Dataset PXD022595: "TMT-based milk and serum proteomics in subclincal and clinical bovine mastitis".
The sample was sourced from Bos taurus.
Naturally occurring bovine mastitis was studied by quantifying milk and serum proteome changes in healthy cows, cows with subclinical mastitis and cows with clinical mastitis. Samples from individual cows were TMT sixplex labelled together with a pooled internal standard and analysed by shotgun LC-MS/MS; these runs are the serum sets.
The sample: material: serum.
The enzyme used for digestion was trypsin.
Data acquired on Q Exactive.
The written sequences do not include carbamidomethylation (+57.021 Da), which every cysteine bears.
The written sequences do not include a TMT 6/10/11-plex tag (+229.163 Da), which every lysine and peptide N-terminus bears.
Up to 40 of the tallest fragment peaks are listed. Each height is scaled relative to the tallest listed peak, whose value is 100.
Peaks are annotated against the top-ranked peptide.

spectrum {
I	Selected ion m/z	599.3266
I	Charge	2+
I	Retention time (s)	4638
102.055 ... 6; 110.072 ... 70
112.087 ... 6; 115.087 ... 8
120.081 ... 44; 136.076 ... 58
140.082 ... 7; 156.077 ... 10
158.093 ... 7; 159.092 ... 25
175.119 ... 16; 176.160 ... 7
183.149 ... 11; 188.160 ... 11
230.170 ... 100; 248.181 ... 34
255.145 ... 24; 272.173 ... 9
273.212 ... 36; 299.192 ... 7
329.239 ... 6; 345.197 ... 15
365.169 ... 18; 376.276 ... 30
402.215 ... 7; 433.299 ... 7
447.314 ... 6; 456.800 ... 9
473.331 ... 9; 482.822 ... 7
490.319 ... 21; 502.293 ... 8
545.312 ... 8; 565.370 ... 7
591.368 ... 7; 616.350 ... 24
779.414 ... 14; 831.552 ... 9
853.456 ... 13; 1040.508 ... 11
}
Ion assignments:
- y1+, 175.119
- y2+, 272.173
- y7+, 853.456
- b1+, 345.197
- b3+, 545.312
- b4+, 616.350
- b5+, 779.414
- y1-NH3+, 158.093
- y2-NH3+, 255.145
- y3-NH3+, 402.215
- imm(R-NH3), 112.087
- imm(F), 120.081
- imm(Y), 136.076
- intact tag, 230.170
Best match: DVTAYFPR
Estimated probability: 0.99
Modified residues: only the fixed ones; Calculated monoisotopic mass: 1196.6393 Da; Error: -0.5 ppm; Intensity explained: 47%; Bond coverage: 6 of 7; Species: Bos taurus; Precursor neutral mass: 1196.639 Da